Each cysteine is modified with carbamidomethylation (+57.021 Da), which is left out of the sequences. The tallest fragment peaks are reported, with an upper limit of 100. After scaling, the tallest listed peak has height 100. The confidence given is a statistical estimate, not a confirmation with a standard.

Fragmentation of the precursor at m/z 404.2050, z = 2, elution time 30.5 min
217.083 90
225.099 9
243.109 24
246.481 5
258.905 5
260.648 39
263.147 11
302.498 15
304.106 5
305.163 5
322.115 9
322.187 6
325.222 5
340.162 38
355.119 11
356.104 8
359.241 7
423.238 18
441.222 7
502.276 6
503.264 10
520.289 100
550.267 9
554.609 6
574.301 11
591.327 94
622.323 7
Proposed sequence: SEAPTFR
Chance of being right: 98%
Could also be: none in contention
Molecular formula: C35H54N10O12
Calculated monoisotopic mass: 806.3923 Da
Species: Homo sapiens
Order taken from the database: S1-E2, F6-R7
Annotated peaks: 322.187 -> y2+; 423.238 -> y3+; 520.289 -> y4+; 260.648 -> y4++; 591.327 -> y5+; 217.083 -> b2+; 305.163 -> y2-NH3+; 502.276 -> y4-H2O+; 503.264 -> y4-NH3+; 574.301 -> y5-NH3+

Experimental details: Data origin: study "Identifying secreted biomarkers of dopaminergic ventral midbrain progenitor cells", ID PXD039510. The sample was taken from Homo sapiens. The proteins underwent trypsin digestion. Fragmentation | HCD.